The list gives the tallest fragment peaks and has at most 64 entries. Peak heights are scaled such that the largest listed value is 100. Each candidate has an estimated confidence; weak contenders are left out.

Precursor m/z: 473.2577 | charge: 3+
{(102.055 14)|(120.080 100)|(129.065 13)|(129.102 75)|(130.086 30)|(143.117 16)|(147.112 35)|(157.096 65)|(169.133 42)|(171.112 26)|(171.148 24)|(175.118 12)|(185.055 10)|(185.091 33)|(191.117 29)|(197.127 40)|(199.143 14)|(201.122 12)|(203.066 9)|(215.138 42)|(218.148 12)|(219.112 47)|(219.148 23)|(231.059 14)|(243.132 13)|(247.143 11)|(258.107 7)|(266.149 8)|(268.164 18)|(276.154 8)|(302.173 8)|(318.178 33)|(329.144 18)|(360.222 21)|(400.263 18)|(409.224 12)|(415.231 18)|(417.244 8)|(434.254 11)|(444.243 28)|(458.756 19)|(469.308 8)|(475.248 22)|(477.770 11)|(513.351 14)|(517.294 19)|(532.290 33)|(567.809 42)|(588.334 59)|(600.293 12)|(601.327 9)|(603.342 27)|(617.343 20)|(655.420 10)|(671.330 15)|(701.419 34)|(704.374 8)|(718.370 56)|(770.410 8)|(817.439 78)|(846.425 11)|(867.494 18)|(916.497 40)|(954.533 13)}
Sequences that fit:
#1 SPVAFVVDKDAAAK [90%]
Molecular formula: C64H104N16O20; Precursor mass error: -7.0 ppm; Share of listed intensity explained: 72%; Bonds covered: 11 of 13; Protein: LPXTG cell wall anchor domain-containing protein (GXM18_00980, A0ABX6JG19); Taxon: Blautia producta; Neutral mass: 1416.751 Da
Peak assignments: 120.08 [immonium F] | 817.44 [y8] | 129.10 [y1-H2O] | 157.10 [a2] | 718.37 [y7] | 219.11 [internal-AF] | 169.13 [internal-PV-CO] | 567.81 [y11(2+)] | 197.13 [internal-PV] | 916.50 [y9] | 147.11 [y1] | 318.18 [internal-VAF] | 532.29 [y10(2+)] | 185.09 [b2] | 130.09 [y1-NH3] | 191.12 [internal-AF-CO] | 603.34 [y6] | 171.11 [internal-VA] | 171.15 [internal-VV-CO] | 219.15 [internal-FV-CO] | 475.25 [y5] | 360.22 [y4] | 617.34 [y12(2+)] | 458.76 [y9(2+)] | 268.16 [internal-PVA] | 415.23 [internal-PVAF] | 329.14 [internal-DAAA] | 143.12 [internal-VA-CO] | 199.14 [internal-VV] | 218.15 [y2] | 409.22 [y8(2+)] | 201.12 [y2-NH3] | 247.14 [internal-FV] | 601.33 [b6] | 302.17 [y6(2+)] | 417.24 [internal-VAFV] | 266.15 [b3-H2O] | 258.11 [internal-DAA]

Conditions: Origin (species): Blautia producta ATCC 27340 = DSM 2950. Peptides were produced with trypsin as the protease. These are HCD spectra.